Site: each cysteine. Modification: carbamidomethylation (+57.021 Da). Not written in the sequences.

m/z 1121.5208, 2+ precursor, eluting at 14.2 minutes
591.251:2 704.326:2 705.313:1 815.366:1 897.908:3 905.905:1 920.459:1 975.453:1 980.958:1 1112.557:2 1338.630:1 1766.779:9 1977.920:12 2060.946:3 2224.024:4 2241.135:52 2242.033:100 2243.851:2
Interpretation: YTPSGQAGAAASE[Methyl]SLFVSNHAY - 30%
Precursor neutral mass: 2241.027 Da
Fragment annotation: y5 = 591.251 | b7 = 705.313 | b9-H2O = 815.366 | b11 = 975.453 | y20-NH3^2 = 980.958 | y12 = 1338.630 | y20 = 1977.920 | b21 = 2060.946 | prec = 2242.033

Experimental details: Source organism: Homo sapiens. For digestion, trypsin was used. Fragment spectra were generated by CID and measured on timsTOF Pro.